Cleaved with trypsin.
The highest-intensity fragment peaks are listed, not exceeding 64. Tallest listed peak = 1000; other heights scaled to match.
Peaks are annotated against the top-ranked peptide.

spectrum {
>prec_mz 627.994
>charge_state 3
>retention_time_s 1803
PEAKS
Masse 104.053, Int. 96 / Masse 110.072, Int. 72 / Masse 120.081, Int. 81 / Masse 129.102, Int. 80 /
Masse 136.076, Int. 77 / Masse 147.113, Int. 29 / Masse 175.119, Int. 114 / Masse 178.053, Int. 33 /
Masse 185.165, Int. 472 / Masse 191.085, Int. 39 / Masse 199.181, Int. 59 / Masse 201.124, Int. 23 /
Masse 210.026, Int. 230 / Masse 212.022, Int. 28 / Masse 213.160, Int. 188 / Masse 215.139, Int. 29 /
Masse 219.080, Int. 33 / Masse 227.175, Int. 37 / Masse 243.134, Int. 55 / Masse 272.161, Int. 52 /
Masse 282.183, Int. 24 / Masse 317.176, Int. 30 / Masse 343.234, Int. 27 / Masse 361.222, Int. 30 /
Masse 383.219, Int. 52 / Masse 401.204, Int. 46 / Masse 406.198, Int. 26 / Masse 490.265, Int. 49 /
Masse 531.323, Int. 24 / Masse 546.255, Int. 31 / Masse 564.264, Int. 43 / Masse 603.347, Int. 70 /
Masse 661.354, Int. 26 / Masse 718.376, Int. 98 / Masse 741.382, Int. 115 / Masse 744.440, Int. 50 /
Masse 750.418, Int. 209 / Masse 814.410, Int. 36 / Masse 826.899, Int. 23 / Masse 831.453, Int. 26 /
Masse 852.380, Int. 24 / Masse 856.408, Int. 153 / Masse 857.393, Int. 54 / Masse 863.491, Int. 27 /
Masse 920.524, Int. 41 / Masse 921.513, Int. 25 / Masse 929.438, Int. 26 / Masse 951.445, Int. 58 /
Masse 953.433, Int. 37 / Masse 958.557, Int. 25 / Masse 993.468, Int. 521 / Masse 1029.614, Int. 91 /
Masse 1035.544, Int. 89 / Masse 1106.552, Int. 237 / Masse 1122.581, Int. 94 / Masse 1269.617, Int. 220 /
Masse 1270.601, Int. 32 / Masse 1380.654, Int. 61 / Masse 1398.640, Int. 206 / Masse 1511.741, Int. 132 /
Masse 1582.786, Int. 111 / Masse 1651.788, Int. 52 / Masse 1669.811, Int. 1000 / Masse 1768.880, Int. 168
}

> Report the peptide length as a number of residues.
The peptide has 16 residues.

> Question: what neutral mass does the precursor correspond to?
Applying (m/z − 1.00728) × 3 yields 1880.960 Da.

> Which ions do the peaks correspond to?
175.12 y1 +R, 383.22 y3 +AH, 741.38 y6 +MNI, 856.41 y7 +D, 993.47 y8 +H, 1106.55 y9 +L, 1269.62 y10 +Y, 1511.74 y12 +IE, 1582.79 y13 +A, 1669.81 y14 +S, 1768.88 y15 +V, 213.16 b2 +IV, 1380.65 y11-18, 1651.79 y14-18, 826.90 y14-17^2, 282.18 b3-18, 185.17 a2, 215.14 internal IE-28, 243.13 internal IE, 272.16 internal SAI, 401.20 internal SAIE, 406.20 internal IEY, 104.05 imm(M), 110.07 imm(H), 136.08 imm(Y)

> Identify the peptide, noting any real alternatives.
1. IVSAIEYLHDMNIAHR 99%
Likely also present: MSDGLFLESVR, 2+, precursor 627.31. Ions: 219.08 b2, 361.22 y3, 490.27 y4, 603.35 y5, 750.42 y6, 920.52 y8, 1035.54 y9, 1122.58 y10